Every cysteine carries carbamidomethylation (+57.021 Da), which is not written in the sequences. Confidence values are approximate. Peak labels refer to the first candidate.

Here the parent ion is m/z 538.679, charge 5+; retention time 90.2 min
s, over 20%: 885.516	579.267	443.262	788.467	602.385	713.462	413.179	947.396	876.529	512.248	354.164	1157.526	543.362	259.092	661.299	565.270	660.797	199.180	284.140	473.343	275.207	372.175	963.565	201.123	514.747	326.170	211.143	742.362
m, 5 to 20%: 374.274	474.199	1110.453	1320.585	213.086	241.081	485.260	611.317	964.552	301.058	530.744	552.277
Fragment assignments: b2-H2O+ 241.081, b2+ 259.092, y2+ 275.207, b3-H2O+ 354.164, b3+ 372.175, y3+ 374.274, int(PWE) 413.179, y7++ 443.262, y4+ 473.343, b4+ 485.260, int(PWEV) 512.248, y5+ 602.385, int(PWEVV) 611.317, y6+ 788.467, y7+ 885.516
Proposed peptide: EEIIPIAAHHDQTGEYPWEVVKK
Confidence: 0.90
Next best: n/a
Chemical formula: C123H185N31O37
Calculated monoisotopic mass: 2688.3548 Da
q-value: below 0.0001
Measured neutral mass: 2688.359 Da
Order taken from the database: P5-Y16

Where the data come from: The sample material stems from Mytilus edulis. Sample conditions: material: digestive gland mitochondria; extract: phosphoprotein enrichment; treatment: normoxic control. Enzymatic digestion was performed using trypsin. Instrument for these spectra: Q Exactive.